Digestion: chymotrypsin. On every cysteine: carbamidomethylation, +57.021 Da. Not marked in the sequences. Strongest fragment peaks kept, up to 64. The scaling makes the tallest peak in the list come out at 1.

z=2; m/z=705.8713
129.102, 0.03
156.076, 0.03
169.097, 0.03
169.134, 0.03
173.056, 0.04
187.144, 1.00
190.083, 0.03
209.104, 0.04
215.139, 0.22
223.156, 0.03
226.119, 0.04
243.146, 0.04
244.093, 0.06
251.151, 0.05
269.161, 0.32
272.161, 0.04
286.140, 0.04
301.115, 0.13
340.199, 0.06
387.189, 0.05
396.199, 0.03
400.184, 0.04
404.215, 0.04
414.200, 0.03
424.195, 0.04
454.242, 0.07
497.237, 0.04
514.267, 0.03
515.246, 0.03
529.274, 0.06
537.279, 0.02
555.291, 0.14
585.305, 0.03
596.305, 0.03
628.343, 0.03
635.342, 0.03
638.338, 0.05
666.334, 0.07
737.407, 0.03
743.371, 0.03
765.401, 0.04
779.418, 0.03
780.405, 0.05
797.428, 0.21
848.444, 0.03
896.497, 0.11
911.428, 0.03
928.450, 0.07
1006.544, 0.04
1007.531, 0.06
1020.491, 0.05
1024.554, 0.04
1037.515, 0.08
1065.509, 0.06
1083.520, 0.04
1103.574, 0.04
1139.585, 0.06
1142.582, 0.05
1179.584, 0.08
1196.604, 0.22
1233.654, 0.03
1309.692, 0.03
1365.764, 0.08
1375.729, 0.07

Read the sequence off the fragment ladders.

Precursor (2+) at m/z 705.8713: neutral mass 1409.728 Da.

y ions in order from the C-terminus, measured from water plus a proton (19.018):
y2 269.161: +250.143 = a gap that could be H + L/I
y3 340.199: +71.038 = A
y4 454.242: +114.043 = N
y5 555.291: +101.049 = T
y7 797.428: +242.137 = a gap that could be E + L/I, or K + N
y8 896.497: +99.069 = V
y9 1024.554: +128.057 = Q
y10 1139.585: +115.031 = D
y11 1196.604: +57.019 = G
y12 1309.692: +113.088 = L/I
From: last y ion; to: whole peptide (MH+); difference: 101.04 = T

b ions, from the N-terminus, starting at a proton (1.007):
b2 215.139: +214.132 = a gap that could be L/I + T
b3 272.161: +57.022 = G
b4 387.189: +115.028 = D
b5 515.246: +128.057 = Q
b(n) 1142.582: +627.336 = a gap, left open
Spacing between the final b ion and MH+ minus water: 250.14 = a gap that could be H + L/I

Combined: TLGDQV<242.137>TNA<250.143>. These steps give only the mass of each gap. Leu and Ile weigh the same, so both are written L.

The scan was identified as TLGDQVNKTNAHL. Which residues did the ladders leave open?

NK weighs 242.138, for the gap of 242.137.
HL weighs 250.143, for the gap of 250.143.
Its calculated mass is 1409.726 Da, and the precursor gives 1409.728.

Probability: 99%
Peak annotations: a2 at 187.14 | y2 at 269.16 | b2 at 215.14 | y11 at 1196.60 | y7 at 797.43 | y5 at 555.29 | internal GDQ at 301.12 | y8 at 896.50 | y11-NH3 at 1179.58 | y4 at 454.24 | y3 at 340.20 | y10 at 1139.59 | internal DQ at 244.09 | y9-NH3 at 1007.53 | b4 at 387.19 | y2-H2O at 251.15 | y7-NH3 at 780.41 | b11 at 1142.58 | y9 at 1024.55 | b3 at 272.16 | internal AH at 209.10 | internal GD at 173.06 | y9-H2O at 1006.54 | internal NK at 243.15 | internal LGD at 286.14 | b5-H2O at 497.24 | internal TNAH at 424.20 | internal GDQV at 400.18 | b6-H2O at 596.31 | b5 at 515.25 | internal LGDQ at 414.20 | y12 at 1309.69 | y7-H2O at 779.42 | y5-H2O at 537.28